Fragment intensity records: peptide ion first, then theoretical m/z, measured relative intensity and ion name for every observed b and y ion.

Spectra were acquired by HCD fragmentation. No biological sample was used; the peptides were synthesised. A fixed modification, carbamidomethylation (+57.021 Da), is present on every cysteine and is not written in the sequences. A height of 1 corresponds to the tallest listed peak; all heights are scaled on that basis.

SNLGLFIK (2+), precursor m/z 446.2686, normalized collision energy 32
202.082 [1.000] "b2"
577.371 [0.694] "y5"
690.455 [0.395] "y6"
260.197 [0.331] "y2"
147.113 [0.327] "y1"
407.265 [0.282] "y3"
520.349 [0.183] "y4"
315.166 [0.043] "b3"
804.498 [0.029] "y7"
345.731 [0.015] "y6(2+)"
372.188 [0.012] "b4"
485.272 [0.006] "b5"
632.340 [0.005] "b6"
260.678 [0.001] "y4(2+)"
745.424 [0.001] "b7"

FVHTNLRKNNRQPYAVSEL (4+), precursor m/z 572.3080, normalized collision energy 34
132.102 [1.000] "y1"
613.996 [0.720] "b15(3+)"
920.490 [0.555] "b15(2+)"
384.203 [0.309] "b3"
590.317 [0.280] "b14(3+)"
647.018 [0.244] "b16(3+)"
676.029 [0.220] "b17(3+)"
970.024 [0.147] "b16(2+)"
247.144 [0.118] "b2"
884.971 [0.115] "b14(2+)"
1013.540 [0.089] "b17(2+)"
868.479 [0.064] "b7"
713.719 [0.060] "y18(3+)"
754.913 [0.056] "b12(2+)"
719.043 [0.052] "b18(3+)"
690.884 [0.042] "b11(2+)"
348.177 [0.038] "y3"
503.611 [0.035] "b12(3+)"
803.440 [0.027] "b13(2+)"
535.962 [0.027] "b13(3+)"
563.313 [0.026] "y14(3+)"
485.251 [0.024] "b4"
434.743 [0.017] "b7(2+)"

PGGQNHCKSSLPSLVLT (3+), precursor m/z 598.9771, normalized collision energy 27
781.891 [1.000] "b15(2+)"
732.357 [0.792] "b14(2+)"
233.150 [0.270] "y2"
675.815 [0.157] "b13(2+)"
120.066 [0.098] "y1"
838.433 [0.087] "b16(2+)"
583.772 [0.064] "b11(2+)"
1166.537 [0.044] "b11"
591.263 [0.025] "b6"
751.294 [0.018] "b7"
440.198 [0.017] "b8(2+)"
632.299 [0.015] "b12(2+)"
966.421 [0.008] "b9"
454.204 [0.006] "b5"
879.389 [0.006] "b8"
340.162 [0.005] "b4"
376.151 [0.005] "b7(2+)"

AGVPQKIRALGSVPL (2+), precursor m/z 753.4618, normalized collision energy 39
229.155 [1.000] "y2"
1278.789 [0.108] "y12"
1178.700 [0.057] "b12"
925.583 [0.044] "y9"
1277.769 [0.027] "b13"
228.134 [0.027] "b3"
1053.678 [0.027] "y10"
1181.736 [0.020] "y11"
694.425 [0.019] "b7"
812.499 [0.019] "y8"
921.563 [0.016] "b9"
129.066 [0.014] "b2"
850.526 [0.013] "b8"
581.341 [0.011] "b6"
328.223 [0.010] "y3"
1091.668 [0.010] "b11"
425.767 [0.007] "b8(2+)"
589.854 [0.007] "b12(2+)"
1034.647 [0.007] "b10"
325.187 [0.007] "b4"
347.716 [0.006] "b7(2+)"
132.102 [0.006] "y1"
461.285 [0.006] "b9(2+)"
546.338 [0.004] "b11(2+)"
463.295 [0.002] "y9(2+)"
517.827 [0.002] "b10(2+)"

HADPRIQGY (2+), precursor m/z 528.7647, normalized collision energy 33
733.399 [1.000] "y6"
324.130 [0.401] "b3"
209.103 [0.351] "b2"
919.463 [0.081] "y8"
848.426 [0.065] "y7"
409.717 [0.038] "b7(2+)"
182.081 [0.031] "y1"
239.103 [0.027] "y2"
438.228 [0.023] "b8(2+)"
289.146 [0.010] "b5(2+)"
367.161 [0.008] "y3"
577.284 [0.007] "b5"
818.427 [0.006] "b7"
690.368 [0.005] "b6"
636.346 [0.005] "y5"
875.448 [0.004] "b8"
480.245 [0.004] "y4"
345.688 [0.003] "b6(2+)"
367.203 [0.001] "y6(2+)"

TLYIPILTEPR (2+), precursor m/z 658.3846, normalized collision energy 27
825.483 [1.000] "y7"
378.202 [0.570] "b3"
1101.630 [0.290] "y9"
215.139 [0.287] "b2"
413.245 [0.136] "y7(2+)"
938.567 [0.104] "y8"
272.172 [0.089] "y2"
491.286 [0.087] "b4"
502.262 [0.086] "y4"
615.346 [0.085] "y5"
175.119 [0.049] "y1"
469.787 [0.048] "y8(2+)"
401.214 [0.044] "y3"

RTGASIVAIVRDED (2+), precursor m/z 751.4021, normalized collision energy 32
620.362 [1.000] "b12(2+)"
684.883 [0.811] "b13(2+)"
685.399 [0.686] "b7"
756.436 [0.385] "b8"
869.520 [0.344] "b9"
562.849 [0.307] "b11(2+)"
1345.696 [0.203] "y13"
378.722 [0.182] "b8(2+)"
968.589 [0.165] "b10"
817.405 [0.146] "y7"
916.473 [0.145] "y8"
1244.648 [0.120] "y12"
435.264 [0.105] "b9(2+)"
746.368 [0.080] "y6"
134.045 [0.075] "y1"
633.284 [0.072] "y5"
343.203 [0.069] "b7(2+)"
473.247 [0.055] "b5"

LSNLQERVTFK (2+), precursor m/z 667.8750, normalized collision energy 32
907.500 [1.000] "y7"
611.333 [0.919] "y10(2+)"
147.113 [0.827] "y1"
567.817 [0.620] "y9(2+)"
294.181 [0.610] "y2"
315.166 [0.605] "b3"
779.441 [0.578] "y6"
1041.569 [0.535] "b9"
1134.627 [0.481] "y9"
1020.584 [0.477] "y8"
1188.637 [0.353] "b10"
650.398 [0.327] "y5"
1221.659 [0.290] "y10"
841.453 [0.275] "b7"
201.123 [0.268] "b2"
395.229 [0.248] "y3"
510.795 [0.242] "y8(2+)"
940.521 [0.200] "b8"
428.250 [0.132] "b4"
454.253 [0.088] "y7(2+)"
421.230 [0.062] "b7(2+)"